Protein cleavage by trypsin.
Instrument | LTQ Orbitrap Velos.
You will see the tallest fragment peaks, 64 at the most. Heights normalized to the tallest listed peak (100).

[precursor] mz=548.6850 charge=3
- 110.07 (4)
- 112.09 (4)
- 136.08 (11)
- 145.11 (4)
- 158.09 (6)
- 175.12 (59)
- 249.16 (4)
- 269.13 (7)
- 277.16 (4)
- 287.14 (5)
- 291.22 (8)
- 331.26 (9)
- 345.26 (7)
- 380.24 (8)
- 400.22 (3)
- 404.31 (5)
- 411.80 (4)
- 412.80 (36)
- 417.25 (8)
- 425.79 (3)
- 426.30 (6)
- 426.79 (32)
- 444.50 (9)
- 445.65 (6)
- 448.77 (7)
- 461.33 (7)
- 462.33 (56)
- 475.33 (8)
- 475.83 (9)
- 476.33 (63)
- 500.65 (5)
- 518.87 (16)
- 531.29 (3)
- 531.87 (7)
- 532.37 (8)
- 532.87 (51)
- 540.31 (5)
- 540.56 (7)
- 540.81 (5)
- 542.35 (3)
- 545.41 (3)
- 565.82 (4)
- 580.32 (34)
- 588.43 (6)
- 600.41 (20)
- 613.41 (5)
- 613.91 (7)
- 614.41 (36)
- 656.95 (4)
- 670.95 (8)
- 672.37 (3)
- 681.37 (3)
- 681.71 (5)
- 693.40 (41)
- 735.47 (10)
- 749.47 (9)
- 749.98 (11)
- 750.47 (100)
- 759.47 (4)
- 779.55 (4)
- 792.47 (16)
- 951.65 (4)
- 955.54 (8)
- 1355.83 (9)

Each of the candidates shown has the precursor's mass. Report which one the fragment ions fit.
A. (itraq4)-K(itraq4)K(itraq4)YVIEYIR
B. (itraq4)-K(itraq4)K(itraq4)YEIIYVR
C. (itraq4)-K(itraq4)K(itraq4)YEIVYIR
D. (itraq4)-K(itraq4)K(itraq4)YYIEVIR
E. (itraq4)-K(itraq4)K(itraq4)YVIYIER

Choose E, (itraq4)-K(itraq4)K(itraq4)YVIYIER. b and y ions matched in the spectrum: 11 for A, 6 for B, 6 for C, 6 for D and 13 for E.

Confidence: 0.90
Ion assignments: 112.09 immonium R-NH3, 136.08 immonium Y, 158.09 y1-NH3, 175.12 y1, 249.16 int. IY-CO, 277.16 int. IY, 287.14 y2-NH3, 345.26 b2++, 400.22 y3-NH3, 417.25 y3, 426.79 b3++, 476.33 b4++, 532.87 b5++, 580.32 y4, 614.41 b6++, 670.95 b7++, 693.40 y5, 735.47 b8++, 792.47 y6, 951.65 b4, 955.54 y7